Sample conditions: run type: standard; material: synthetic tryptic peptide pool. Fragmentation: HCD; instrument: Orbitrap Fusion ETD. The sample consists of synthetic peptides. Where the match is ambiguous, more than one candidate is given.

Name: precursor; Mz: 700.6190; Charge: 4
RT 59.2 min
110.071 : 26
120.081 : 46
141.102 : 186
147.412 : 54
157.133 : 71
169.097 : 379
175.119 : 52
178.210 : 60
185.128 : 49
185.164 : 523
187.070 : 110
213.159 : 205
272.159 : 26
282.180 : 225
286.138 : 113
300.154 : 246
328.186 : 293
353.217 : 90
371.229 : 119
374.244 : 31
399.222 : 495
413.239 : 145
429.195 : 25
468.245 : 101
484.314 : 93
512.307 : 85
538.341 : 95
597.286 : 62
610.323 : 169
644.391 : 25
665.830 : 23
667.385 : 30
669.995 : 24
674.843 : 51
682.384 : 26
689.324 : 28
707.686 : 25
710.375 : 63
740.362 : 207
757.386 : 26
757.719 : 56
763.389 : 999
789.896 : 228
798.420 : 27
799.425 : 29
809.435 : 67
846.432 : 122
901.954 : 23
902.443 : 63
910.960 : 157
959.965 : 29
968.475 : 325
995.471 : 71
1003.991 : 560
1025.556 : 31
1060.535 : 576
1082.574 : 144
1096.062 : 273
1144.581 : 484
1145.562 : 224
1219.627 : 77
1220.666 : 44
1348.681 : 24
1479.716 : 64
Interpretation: LVDAIPALADELVMEHGNLMEHLLR [confident]
PTMs: none | Chemical formula: C123H203N33O37S2 | Mass error: +0.4 ppm | Bond coverage: 20 of 24 | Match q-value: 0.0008 | Observed mass: 2798.447 Da | Stretches of unproven order: L1-V2, N18-L19, H22-L24
Peaks accounted for: 763.389 is y20+++, 1060.535 is y18++, 1003.991 is y17++, 185.164 is a2, 399.222 is b4, 1144.581 is y20++, 169.097 is internal-PA, 968.475 is y16++, 328.186 is b3, 1096.062 is y19++, 300.154 is internal-DAI, 789.896 is y13++, 282.180 is internal-AIP, 740.362 is y12++, 213.159 is b2, 141.102 is internal-PA-CO, 610.323 is y10++, 910.960 is y15++, 1082.574 is y9, 846.432 is y14++, 371.229 is a4, 286.138 is internal-VDA, 187.070 is internal-DA, 468.245 is internal-PALAD, 538.341 is y4, 484.314 is a5, 353.217 is internal-AIPA, 512.307 is b5, 1219.627 is y10, 157.133 is internal-AI-CO, 995.471 is y17-NH3++, 1479.716 is y12, 902.443 is y15-NH3++, 597.286 is internal-PALADE, 175.119 is y1, 674.843 is y11++, 185.128 is internal-AI, 1025.556 is y8, 667.385 is y5, 959.965 is y16-NH3++, 798.420 is y6, 110.071 is Imm-H, 429.195 is internal-LADE, 1348.681 is y11, 901.954 is y15-H2O++, 665.830 is y11-H2O++